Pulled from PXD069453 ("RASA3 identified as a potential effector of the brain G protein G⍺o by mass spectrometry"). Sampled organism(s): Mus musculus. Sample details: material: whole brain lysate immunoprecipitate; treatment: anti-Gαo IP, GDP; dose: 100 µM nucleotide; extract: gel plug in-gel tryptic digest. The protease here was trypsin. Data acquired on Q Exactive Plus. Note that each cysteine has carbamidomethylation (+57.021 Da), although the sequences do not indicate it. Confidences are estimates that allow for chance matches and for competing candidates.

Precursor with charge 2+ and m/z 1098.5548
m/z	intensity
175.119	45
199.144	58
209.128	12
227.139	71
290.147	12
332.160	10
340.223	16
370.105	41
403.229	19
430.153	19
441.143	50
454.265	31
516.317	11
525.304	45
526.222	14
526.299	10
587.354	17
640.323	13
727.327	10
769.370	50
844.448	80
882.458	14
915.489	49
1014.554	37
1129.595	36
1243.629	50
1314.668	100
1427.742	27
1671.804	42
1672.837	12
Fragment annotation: 175.119: y1, 290.147: y2, 403.229: y3, 516.317: y4, 587.354: y5, 844.448: y8, 915.489: y9, 1014.554: y10, 1129.595: y11, 1243.629: y12, 1314.668: y13, 1427.742: y14, 1671.804: y16, 227.139: b2, 340.223: b3, 454.265: b4, 525.304: b5, 640.323: b6, 769.370: b7, 882.458: b8, 209.128: b2-H2O, 199.144: a2, 430.153: int NADE
Peptide candidates:
#1 [+42.0106]-ALINADELANDVAGAEALLDR (prob. 0.90)
Modified residues: acetylation on the N-terminus
Chemical formula: C93H154N26O35
Mass error: -5.4 ppm
Cleavages seen: 17 of 20
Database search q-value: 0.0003
Taxon: Mus musculus
Measured neutral mass: 2195.095 Da